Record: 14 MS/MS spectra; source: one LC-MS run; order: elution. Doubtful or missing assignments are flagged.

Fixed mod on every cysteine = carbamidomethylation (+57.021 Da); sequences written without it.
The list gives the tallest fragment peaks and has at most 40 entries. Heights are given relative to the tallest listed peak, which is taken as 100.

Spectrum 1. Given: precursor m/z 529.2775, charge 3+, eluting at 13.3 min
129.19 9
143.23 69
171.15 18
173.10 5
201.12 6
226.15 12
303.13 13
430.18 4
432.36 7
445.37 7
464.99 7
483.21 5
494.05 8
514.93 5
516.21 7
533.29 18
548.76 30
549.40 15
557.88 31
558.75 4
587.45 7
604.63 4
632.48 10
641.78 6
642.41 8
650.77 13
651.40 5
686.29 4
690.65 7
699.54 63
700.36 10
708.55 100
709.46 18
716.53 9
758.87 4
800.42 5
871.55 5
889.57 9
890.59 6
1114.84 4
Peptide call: AVN[Deamidated]GEPKASVVTEQR - 95%
Intensity explained: 66% | Backbone bonds with an ion: 8 of 14
Peak annotations: 143.23 a2, 171.15 b2, 303.13 y2, 432.36 y3, 445.37 y8 2+, 516.21 y4-NH3, 533.29 y4, 557.88 y10 2+, 632.48 y5, 650.77 y12 2+, 699.54 y13-H2O 2+, 708.55 y13 2+, 800.42 y7-H2O, 871.55 y8-H2O, 889.57 y8, 890.59 y8 M+1, 1114.84 y10

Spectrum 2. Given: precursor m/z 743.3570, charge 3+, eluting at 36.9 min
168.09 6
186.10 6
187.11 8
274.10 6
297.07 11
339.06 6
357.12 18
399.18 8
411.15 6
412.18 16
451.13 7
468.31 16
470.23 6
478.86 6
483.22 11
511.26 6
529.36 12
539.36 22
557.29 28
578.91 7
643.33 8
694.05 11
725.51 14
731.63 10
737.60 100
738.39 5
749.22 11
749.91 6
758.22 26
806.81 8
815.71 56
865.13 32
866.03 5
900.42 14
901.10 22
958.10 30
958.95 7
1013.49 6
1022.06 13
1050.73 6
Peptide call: QGQDAVDQTEAETPAENLRR - 99%
Intensity explained: 63% | Backbone bonds with an ion: 10 of 19 | Specificity: one end was not made by the enzyme
Peak annotations: 168.09 b2-H2O, 186.10 b2, 297.07 b3-NH3, 411.15 b4-H2O, 412.18 b4-NH3, 478.86 y8 2+, 483.22 b5-NH3, 578.91 y10 2+, 643.33 y11 2+, 694.05 y12 2+, 737.60 prec-H2O 3+, 749.22 y13-H2O 2+ or y13-NH3 2+, 758.22 y13 2+ or y6, 815.71 y14 2+, 865.13 y15 2+, 900.42 y16 2+, 958.10 y17 2+, 1022.06 y18 2+, 1050.73 y19 2+

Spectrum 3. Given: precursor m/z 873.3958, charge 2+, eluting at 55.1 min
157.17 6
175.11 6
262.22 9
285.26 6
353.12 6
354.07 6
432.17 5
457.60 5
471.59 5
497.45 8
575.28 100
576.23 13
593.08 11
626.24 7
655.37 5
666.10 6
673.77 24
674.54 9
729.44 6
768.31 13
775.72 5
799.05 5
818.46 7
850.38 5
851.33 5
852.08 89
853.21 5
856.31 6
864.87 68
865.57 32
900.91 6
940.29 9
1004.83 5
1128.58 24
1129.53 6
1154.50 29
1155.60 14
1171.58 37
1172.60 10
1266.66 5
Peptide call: [Carbamyl]-AGLDAWRDQDPSESR - 70%
Peak annotations: 157.17 y1-H2O, 175.11 y1, 262.22 y2, 285.26 b3, 575.28 y5, 576.23 y5 M+1, 673.77 y11 2+, 818.46 y7, 864.87 prec-H2O 2+, 1154.50 b10-NH3, 1155.60 b10-NH3 M+1, 1171.58 b10, 1172.60 b10 M+1

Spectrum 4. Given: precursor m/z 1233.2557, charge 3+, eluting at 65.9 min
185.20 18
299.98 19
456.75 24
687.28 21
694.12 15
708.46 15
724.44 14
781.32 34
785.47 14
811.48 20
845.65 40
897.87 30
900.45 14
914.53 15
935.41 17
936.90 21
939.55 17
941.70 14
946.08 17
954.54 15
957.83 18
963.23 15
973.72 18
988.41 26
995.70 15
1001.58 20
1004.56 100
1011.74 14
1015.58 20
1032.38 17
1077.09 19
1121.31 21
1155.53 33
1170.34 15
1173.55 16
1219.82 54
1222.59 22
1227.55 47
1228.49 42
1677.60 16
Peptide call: FDRVYGQQ[Deamidated]QVMAHQMSISMAQSYAQSGPNPALR - 35%; or FDRVYGQ[Deamidated]QQVMAHQMSISMAQSYAQSGPNPALR - 35%; or FDRVYGQQQ[Deamidated]VMAHQMSISMAQSYAQSGPNPALR - 10%
Same sequence; the site is what is uncertain.
Peak annotations under the best match: 724.44 y7, 781.32 b13 2+, 811.48 y8, 845.65 b14 2+, 939.55 y9 or y18 2+, 954.54 b16 2+, 963.23 b25 3+, 1004.56 y19 2+, 1155.53 b20 2+, 1173.55 y11, 1219.82 b21 2+, 1222.59 b10, 1227.55 prec-H2O 3+, 1677.60 y16

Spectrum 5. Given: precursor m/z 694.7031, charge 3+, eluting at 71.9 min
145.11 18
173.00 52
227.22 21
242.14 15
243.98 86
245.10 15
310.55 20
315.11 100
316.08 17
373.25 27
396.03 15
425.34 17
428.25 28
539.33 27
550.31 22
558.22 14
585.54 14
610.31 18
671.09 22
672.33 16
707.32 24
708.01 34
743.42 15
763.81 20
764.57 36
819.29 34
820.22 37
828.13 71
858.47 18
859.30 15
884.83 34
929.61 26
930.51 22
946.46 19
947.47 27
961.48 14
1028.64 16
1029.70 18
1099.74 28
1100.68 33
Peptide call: [Carbamyl]-EAAIQLSNIAVADANGKPTR - 90%
Intensity explained: 57% | Backbone bonds with an ion: 13 of 19
Peak annotations: 145.11 a1, 173.00 b1, 243.98 b2, 315.11 b3, 373.25 y3, 428.25 b4, 539.33 b5-NH3, 550.31 y11 2+, 558.22 y5, 707.32 y14 2+, 743.42 y7, 763.81 y15 2+, 828.13 y16 2+, 858.47 y8, 884.83 y17 2+, 929.61 y9, 1028.64 y10, 1099.74 y11

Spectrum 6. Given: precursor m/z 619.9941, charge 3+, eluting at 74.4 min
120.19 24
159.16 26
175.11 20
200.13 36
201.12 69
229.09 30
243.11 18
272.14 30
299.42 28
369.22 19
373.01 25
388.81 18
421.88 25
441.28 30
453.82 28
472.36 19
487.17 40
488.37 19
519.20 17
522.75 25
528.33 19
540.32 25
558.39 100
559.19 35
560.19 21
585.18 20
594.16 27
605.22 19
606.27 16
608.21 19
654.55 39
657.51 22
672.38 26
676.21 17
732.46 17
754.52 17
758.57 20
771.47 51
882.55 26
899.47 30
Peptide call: N[Deamidated]LATATVTSVQNVANTPR - 98%
Intensity explained: 49% | Backbone bonds with an ion: 10 of 17
Peak annotations: 175.11 y1, 201.12 a2, 229.09 b2, 272.14 y2, 421.88 b9-H2O 2+, 472.36 b5, 487.17 y4, 540.32 y5-H2O, 558.39 y5, 559.19 y5 M+1, 594.16 y11 2+, 657.51 y6, 672.38 b7, 771.47 y7, 899.47 y8

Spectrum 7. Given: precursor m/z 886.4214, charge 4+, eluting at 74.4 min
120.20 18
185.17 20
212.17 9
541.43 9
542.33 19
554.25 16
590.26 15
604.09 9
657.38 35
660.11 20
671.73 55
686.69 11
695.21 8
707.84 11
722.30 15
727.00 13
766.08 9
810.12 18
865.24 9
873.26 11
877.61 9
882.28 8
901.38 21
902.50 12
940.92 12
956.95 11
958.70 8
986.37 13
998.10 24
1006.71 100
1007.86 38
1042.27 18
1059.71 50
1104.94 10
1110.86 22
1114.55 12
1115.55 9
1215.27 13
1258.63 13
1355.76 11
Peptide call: VLTEGFHNESPTFAPNGQYVMFFRDPGGQGGGK at M+1 - 70%; or VLTEGFHNESPTFAPN[Deamidated]GQYVMFFRDPGGQGGGK - 15%
Peak annotations under the best match: 120.20 F immonium, 185.17 a2, 542.33 y7-H2O, 657.38 y8, 671.73 y19 3+, 695.21 y20 3+, 727.00 y14 2+, 766.08 b14 2+, 810.12 y23 3+, 901.38 y17 2+, 1006.71 y19 2+, 1042.27 y20 2+, 1110.86 y31 3+, 1114.55 b10

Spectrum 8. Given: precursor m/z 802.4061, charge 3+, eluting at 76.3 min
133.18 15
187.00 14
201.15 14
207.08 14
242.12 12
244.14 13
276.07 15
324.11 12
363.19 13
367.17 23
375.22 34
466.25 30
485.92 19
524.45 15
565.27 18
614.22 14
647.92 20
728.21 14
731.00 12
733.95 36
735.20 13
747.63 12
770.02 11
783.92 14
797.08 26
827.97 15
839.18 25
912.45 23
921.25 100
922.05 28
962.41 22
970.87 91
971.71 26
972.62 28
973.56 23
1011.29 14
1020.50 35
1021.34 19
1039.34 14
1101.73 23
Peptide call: [Carbamyl]-YCVVFQTLNHKPELSVNASR - 40%
Peak annotations: 207.08 b1, 244.14 y2-H2O, 367.17 b2, 466.25 b3, 565.27 b4, 733.95 y19 3+, 783.92 y14 2+, 921.25 y16 2+, 970.87 y17 2+, 972.62 y9, 1011.29 y18-H2O 2+, 1020.50 y18 2+

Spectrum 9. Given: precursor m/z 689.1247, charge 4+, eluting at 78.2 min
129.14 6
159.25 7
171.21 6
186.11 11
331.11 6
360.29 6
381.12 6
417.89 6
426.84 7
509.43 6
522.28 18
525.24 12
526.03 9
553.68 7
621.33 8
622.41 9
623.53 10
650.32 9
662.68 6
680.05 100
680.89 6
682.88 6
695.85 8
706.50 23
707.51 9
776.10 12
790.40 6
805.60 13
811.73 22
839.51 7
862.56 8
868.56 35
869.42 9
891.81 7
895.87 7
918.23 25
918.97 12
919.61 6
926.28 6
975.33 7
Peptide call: AVIHVQSSGREEVTGANVLVAIFAER at M+1 - 90%
Intensity explained: 37% | Backbone bonds with an ion: 8 of 25
Peak annotations: 171.21 b2, 522.28 y4, 650.32 b19 3+, 706.50 y6, 707.51 y6 M+1, 776.10 b15 2+, 805.60 y7, 811.73 b16 2+, 862.56 b9-NH3, 868.56 b17 2+, 918.23 b18 2+

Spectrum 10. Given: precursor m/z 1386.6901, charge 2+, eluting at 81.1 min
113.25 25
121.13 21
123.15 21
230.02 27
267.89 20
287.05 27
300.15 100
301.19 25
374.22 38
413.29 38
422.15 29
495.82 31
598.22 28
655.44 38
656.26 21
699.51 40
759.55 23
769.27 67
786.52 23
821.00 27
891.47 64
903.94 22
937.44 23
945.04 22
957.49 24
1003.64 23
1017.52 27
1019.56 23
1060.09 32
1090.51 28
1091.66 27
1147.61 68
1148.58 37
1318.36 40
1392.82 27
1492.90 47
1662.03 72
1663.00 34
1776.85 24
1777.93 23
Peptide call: VEAITQGSPLDPATMIGAQ[Deamidated]ASSEQLEK - 30%; or VEAITQGSPLDPATMIGAQASSEQLEK at M+1 - 20%; or VEAITQGSPLDPATMIGAQASSEQ[Deamidated]LEK - 10%
Peak annotations under the best match: 300.15 b3, 413.29 b4, 699.51 b7, 786.52 b8, 891.47 y8, 1003.64 y9-NH3, 1392.82 y13, 1662.03 y16, 1663.00 y16 M+1, 1776.85 y17, 1777.93 y17 M+1

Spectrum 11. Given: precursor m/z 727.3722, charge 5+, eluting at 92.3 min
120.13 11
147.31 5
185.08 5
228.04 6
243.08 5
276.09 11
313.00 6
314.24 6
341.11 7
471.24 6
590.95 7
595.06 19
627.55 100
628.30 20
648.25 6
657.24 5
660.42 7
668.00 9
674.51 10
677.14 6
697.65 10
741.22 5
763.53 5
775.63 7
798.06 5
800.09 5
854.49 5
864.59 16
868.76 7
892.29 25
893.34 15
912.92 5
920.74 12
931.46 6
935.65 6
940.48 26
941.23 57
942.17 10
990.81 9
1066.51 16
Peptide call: [Carbamyl]-ALLDAAHEAMLEAFQVPPGDRYQIVTEHKPSR - 30%
Peak annotations: 120.13 F immonium, 228.04 b2, 627.55 y16 3+, 660.42 y17 3+, 854.49 y7, 864.59 b8, 892.29 y15 2+, 931.46 y16-H2O 2+, 940.48 y16 2+, 1066.51 y9 or b10

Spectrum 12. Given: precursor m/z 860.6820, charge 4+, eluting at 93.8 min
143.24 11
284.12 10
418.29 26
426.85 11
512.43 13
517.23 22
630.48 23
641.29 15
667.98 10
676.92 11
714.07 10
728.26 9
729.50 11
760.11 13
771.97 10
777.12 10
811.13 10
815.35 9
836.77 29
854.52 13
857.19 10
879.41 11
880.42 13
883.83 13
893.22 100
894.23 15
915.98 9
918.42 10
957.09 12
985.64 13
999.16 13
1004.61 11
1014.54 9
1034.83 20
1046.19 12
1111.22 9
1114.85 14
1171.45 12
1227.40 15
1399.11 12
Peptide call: RIDAMNFTLAHDDGNLPADLDEADVVLVGVSR at M+1 - 85%
Intensity explained: 39% | Backbone bonds with an ion: 8 of 31
Peak annotations: 418.29 y4, 517.23 y5, 630.48 y6, 729.50 y7, 836.77 b15 2+, 893.22 b16 2+, 1014.54 y10, 1034.83 b19 2+

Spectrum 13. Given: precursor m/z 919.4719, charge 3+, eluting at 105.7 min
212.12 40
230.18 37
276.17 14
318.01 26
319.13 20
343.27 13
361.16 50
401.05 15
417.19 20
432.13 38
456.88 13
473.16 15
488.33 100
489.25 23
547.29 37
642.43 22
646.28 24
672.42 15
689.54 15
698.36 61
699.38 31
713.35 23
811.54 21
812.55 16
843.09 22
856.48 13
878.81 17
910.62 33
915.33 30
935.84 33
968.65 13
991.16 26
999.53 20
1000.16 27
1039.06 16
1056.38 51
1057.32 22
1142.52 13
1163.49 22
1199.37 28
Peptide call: [Carbamyl]-SVMADVLQNAVNEANQQIVTDKGLR - 40%
Peak annotations: 212.12 b2-H2O, 230.18 b2, 343.27 b3-H2O, 361.16 b3, 432.13 b4, 473.16 y4, 547.29 b5, 646.28 b6, 689.54 y6, 843.09 y15 2+, 878.81 y16 2+, 935.84 y17 2+, 999.53 y18 2+, 1056.38 y19 2+, 1142.52 b21 2+, 1163.49 y21 2+

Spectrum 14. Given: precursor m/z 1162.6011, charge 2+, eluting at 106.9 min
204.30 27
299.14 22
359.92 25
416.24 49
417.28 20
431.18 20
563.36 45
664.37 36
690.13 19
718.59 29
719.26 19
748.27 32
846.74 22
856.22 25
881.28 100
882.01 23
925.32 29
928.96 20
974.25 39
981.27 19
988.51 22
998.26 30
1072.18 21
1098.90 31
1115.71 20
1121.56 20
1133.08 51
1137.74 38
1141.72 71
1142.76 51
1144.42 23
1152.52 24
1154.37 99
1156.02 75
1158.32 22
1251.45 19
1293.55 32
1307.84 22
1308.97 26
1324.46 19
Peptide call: no peptide assigned

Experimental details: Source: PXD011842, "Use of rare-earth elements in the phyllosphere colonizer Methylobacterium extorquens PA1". Sample species: Methylorubrum extorquens PA1. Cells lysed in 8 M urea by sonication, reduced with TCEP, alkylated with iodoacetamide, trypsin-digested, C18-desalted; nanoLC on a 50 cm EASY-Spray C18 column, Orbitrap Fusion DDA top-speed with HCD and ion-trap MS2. Sample conditions: strain: PA1; material: bacterial cells. For digestion, trypsin was used. For these measurements the instrument was Orbitrap Fusion and fragmentation was done by HCD. MS2 resolution: low (0.5 m/z tolerance).